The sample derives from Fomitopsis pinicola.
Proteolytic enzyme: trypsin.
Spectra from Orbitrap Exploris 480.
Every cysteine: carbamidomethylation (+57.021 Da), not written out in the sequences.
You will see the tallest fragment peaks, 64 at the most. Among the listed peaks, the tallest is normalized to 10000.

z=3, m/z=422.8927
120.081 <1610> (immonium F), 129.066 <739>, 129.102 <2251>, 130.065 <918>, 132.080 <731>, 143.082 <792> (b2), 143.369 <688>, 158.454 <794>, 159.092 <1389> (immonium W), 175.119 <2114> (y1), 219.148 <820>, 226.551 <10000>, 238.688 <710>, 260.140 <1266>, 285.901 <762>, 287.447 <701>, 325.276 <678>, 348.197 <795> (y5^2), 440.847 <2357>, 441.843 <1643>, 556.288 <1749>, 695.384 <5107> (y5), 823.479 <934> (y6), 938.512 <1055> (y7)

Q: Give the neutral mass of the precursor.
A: That works out to 1265.656 Da: (m/z − 1.00728) × 3.

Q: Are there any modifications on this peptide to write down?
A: Nope.

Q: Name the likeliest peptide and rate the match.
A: AAWDKPLFYR (almost certain, 99%)

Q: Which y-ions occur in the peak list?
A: y1, y5, y6 and y7.

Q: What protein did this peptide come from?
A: NADH:flavin oxidoreductase/NADH oxidase N-terminal domain-containing protein (FOMPIDRAFT_1120271, S8E936, Fomitopsis schrenkii), residues 263 to 272.

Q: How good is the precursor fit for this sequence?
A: The calculated value is m/z 422.8925, and the resulting error is +0.5 ppm.